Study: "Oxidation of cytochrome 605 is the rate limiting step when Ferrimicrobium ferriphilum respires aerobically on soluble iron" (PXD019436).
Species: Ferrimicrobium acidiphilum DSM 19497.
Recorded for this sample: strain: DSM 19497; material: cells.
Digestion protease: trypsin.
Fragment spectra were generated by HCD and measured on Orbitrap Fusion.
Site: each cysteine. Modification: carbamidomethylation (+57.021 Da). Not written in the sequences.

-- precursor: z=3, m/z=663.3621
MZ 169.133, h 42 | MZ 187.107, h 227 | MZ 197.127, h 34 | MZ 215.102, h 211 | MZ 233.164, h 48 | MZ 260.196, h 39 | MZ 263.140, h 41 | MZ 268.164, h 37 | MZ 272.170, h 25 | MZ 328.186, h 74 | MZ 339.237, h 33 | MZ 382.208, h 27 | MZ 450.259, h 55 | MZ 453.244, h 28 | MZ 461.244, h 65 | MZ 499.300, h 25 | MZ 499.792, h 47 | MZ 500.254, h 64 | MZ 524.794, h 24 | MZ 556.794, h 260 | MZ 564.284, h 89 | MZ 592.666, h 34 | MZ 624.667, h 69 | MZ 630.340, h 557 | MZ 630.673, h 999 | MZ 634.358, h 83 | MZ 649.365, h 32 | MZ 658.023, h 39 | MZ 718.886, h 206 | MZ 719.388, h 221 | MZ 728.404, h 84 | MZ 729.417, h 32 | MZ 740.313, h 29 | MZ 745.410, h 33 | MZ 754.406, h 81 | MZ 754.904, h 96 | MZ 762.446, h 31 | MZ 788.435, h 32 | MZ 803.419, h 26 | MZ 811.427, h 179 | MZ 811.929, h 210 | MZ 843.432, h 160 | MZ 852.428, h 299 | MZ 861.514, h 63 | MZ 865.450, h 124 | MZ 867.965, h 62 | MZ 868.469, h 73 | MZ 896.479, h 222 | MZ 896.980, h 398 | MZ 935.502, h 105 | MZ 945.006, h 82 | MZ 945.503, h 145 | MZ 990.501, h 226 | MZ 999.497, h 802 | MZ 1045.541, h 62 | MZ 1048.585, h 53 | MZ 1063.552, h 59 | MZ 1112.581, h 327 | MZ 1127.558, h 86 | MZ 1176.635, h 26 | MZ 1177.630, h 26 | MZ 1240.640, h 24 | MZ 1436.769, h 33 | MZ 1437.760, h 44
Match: VPGLNAPVLHFDTQVQPR
Chance of being right: 0.99
Chemical formula: C90H142N26O25
Theoretical neutral mass: 1987.0639 Da
Mass error: +0.3 ppm
Explained intensity: 58%
Bond coverage: 14 of 17
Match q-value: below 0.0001
Taxon: Ferrimicrobium acidiphilum
Stretches of unproven order: T13-Q14, V15-Q16, P17-R18
Annotated peaks: a2 (169.13); b2 (197.13); internal-PGL (268.16); y2 (272.17); internal-PGLN (382.21); internal-QVQP (453.24); y4 (499.30); b10(2+) (499.79); y9(2+) (564.28); y17(3+) (630.34); y17(3+) iso1 (630.67); b7 (649.37); y12(2+) (718.89); y12(2+) iso1 (719.39); y6 (728.40); y13-H2O(2+) (745.41); y13(2+) (754.41); y13(2+) iso1 (754.90); y14(2+) (811.43); y14(2+) iso1 (811.93); y7 (843.43); b9 (861.51); y15(2+) (867.97); y15(2+) iso1 (868.47); y16(2+) (896.48); y16(2+) iso1 (896.98); y17(2+) (945.01); y17(2+) iso1 (945.50); y8 (990.50); y9 (1127.56); y10 (1240.64); y12 (1436.77); y12 iso1 (1437.76)